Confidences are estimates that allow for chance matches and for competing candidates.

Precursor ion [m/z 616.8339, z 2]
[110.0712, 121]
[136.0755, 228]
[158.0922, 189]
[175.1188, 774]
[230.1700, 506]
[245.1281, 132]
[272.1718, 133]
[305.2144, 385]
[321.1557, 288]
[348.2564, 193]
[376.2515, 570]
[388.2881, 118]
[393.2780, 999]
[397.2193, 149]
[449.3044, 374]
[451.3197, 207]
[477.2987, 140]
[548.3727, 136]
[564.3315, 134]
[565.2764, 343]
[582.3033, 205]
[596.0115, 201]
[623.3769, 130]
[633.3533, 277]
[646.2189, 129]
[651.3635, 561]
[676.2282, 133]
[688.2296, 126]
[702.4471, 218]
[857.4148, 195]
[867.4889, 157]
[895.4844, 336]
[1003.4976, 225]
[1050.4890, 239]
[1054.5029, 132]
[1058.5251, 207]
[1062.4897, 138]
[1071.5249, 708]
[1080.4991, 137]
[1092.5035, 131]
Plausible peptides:
- (tmtpro)-ATSSPFYR (99%)
Modified residues: a TMTpro tag on the N-terminus; Neutral mass: 1231.653 Da; Order not shown by the fragments: P5-F6
Peak labels:
[110.0712, 121] "?"
[136.0755, 228] "imm Y"
[158.0922, 189] "y1-NH3"
[175.1188, 774] "y1"
[230.1700, 506] "?"
[245.1281, 132] "int(PF)"
[272.1718, 133] "?"
[305.2144, 385] "cleaved tag"
[321.1557, 288] "y2-NH3"
[348.2564, 193] "a1"
[376.2515, 570] "b1"
[388.2881, 118] "?"
[393.2780, 999] "?"
[397.2193, 149] "?"
[449.3044, 374] "a2"
[451.3197, 207] "?"
[477.2987, 140] "b2"
[548.3727, 136] "?"
[564.3315, 134] "b3"
[565.2764, 343] "y4-NH3"
[582.3033, 205] "y4"
[596.0115, 201] "?"
[623.3769, 130] "?"
[633.3533, 277] "b4-H2O"
[646.2189, 129] "?"
[651.3635, 561] "b4"
[676.2282, 133] "?"
[688.2296, 126] "?"
[702.4471, 218] "?"
[857.4148, 195] "y7"
[867.4889, 157] "a6"
[895.4844, 336] "b6"
[1003.4976, 225] "?"
[1050.4890, 239] "?"
[1054.5029, 132] "?"
[1058.5251, 207] "?"
[1062.4897, 138] "?"
[1071.5249, 708] "?"
[1080.4991, 137] "?"
[1092.5035, 131] "?"

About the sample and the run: The sample originates from Mus musculus. Experimental condition: strain: C57BL/6J; genotype: wild type; mixed in run: ages 6, 15, 24 and 30 months. Enzyme used for proteolysis: trypsin. Data were collected on Orbitrap Fusion Lumos.